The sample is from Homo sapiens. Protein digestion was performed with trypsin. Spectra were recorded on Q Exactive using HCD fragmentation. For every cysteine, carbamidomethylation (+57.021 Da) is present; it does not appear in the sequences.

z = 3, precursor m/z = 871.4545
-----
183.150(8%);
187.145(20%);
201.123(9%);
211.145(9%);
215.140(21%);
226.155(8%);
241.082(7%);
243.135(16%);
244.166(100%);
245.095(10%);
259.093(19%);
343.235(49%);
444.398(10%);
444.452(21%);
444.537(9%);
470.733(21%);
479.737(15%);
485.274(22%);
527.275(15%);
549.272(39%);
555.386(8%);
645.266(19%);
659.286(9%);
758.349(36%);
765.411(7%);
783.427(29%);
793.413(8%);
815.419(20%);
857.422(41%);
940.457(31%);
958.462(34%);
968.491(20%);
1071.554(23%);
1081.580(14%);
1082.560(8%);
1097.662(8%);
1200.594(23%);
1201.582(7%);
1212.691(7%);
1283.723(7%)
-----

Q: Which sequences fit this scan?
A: {"RPM(+15.99)DELVTLEEADGGSDILLVVPK": "95%"}

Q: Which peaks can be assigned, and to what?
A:
y2: 244.166
y3: 343.235
y5: 555.386
y11: 1097.662
y12: 1212.691
y13: 1283.723
b5: 645.266
b6: 758.349
b7: 857.422
b8: 958.462
b8²⁺: 479.737
b9: 1071.554
b10: 1200.594
y2-H2O: 226.155
b8-H2O: 940.457
b8-H2O²⁺: 470.733
b9-H2O²⁺: 527.275
int. TL-CO: 187.145
int. VT: 201.123
int. TL: 215.140
int. EE-H2O: 241.082
int. EL: 243.135
int. PM(+15.99): 245.095
int. EE: 259.093

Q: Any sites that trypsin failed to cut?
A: There are none.

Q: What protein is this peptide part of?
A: Calcium-binding and coiled-coil domain-containing protein 1 (CALCOCO1, Q9P1Z2), residues 122 to 145.